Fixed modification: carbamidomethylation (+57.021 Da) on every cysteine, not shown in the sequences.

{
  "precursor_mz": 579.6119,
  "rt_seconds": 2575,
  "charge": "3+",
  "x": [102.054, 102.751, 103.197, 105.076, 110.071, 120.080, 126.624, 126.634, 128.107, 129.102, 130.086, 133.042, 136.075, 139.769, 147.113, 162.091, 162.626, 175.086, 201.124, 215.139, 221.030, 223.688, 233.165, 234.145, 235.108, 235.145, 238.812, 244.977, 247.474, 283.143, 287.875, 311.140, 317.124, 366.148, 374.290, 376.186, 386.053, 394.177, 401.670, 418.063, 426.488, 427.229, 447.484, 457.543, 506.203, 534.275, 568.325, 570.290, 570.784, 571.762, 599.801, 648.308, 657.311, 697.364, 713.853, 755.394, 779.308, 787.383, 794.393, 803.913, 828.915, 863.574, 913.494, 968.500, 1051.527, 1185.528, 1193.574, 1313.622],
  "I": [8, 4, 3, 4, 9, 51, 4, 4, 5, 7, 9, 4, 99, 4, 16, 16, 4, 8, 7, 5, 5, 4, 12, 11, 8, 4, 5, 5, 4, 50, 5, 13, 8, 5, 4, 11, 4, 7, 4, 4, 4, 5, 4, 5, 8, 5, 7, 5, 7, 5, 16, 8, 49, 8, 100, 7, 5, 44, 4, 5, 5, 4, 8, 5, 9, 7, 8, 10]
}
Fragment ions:
- y1+ +K, 147.11
- y2+ +S, 234.15
- y3+ +C, 394.18
- y9+, 1051.53
- y10++ +F, 599.80
- y11+ +D, 1313.62
- y11++, 657.31
- y12++ +I, 713.85
- y13++ +F, 787.38
- b2+ +YF, 311.14
- y1-H2O+, 129.10
- y1-NH3+, 130.09
- y11-H2O++, 648.31
- a2+, 283.14
- internal-FID, 376.19
- imm. E, 102.05
- imm. F, 120.08
- imm. C(cam), 133.04
- imm. Y, 136.08
Ranking:
1. YFIDFVARETTCSK	0.99
Molecular formula: C78H117N19O24S
Monoisotopic mass: 1735.8240 Da
Mass error: -5.8 ppm
Matched intensity: 65%
Bonds covered: 8 of 13
Observed mass: 1735.814 Da
Order not shown by the fragments: V6-T11

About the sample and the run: Species: Homo sapiens. Protein digestion was performed with trypsin. The technique used to fragment the peptides was HCD.